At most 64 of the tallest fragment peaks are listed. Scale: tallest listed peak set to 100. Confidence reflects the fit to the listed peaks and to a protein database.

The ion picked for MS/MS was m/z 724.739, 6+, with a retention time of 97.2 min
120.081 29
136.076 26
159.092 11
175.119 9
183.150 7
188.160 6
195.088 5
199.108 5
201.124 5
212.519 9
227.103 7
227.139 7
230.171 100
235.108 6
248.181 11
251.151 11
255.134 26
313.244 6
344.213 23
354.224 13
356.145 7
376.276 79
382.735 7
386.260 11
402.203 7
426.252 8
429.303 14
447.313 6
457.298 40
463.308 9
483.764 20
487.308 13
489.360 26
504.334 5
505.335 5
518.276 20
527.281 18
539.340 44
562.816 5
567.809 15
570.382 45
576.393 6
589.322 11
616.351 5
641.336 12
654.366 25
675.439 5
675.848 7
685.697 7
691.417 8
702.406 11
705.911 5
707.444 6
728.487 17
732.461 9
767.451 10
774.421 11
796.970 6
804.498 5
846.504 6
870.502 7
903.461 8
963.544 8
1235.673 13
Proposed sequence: [TMT6plex]-NIIHGSDSVESAEK[TMT6plex]EIHLWFK[TMT6plex]PEELIDYK[TMT6plex] [90%]
Elemental formula: C188[13C]16H316N42[15N]4O57
Calculated mass: 4342.3661 Da
Bond coverage: 18 of 28
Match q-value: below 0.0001
Residues the ladder does not order: V9-E10, S11-E15, I16-L18, P22-L25
Fragment ions:
ion	m/z
tag ion	230.171
y(1)	376.276
b(3)	570.382
y(2)	539.340
b(2)	457.298
immonium F	120.081
immonium Y	136.076
y(3)	654.366
b(1)	344.213
b(8)-H2O(2+)	518.276
b(7)(2+)	483.764
b(8)(2+)	527.281
b(9)-H2O(2+)	567.809
a(2)	429.303
EK[TMT6plex] internal	487.308
y(8)	1235.673
b(4)(2+)	354.224
b(10)(2+)	641.336
IH internal	251.151
immonium W	159.092
y(4)	767.451
y(11)(2+)	963.544
WFK[TMT6plex] internal	691.417
b(6)(2+)	426.252
b(5)(2+)	382.735
PE internal	227.103
b(15)(3+)	685.697
PEE internal	356.145
b(11)-H2O(2+)	675.848
y(10)(2+)	870.502
b(4)	707.444
y(9)(2+)	796.970
FK[TMT6plex] internal	505.335
EK[TMT6plex]E internal	616.351
PE-CO internal	199.108
HG internal	195.088
LWFK[TMT6plex] internal	804.498

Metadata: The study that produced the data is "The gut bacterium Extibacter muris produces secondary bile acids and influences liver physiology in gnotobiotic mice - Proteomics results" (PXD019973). Material from Mus musculus was analysed. The proteins were cleaved with trypsin. Instrument for these spectra: Q Exactive HF.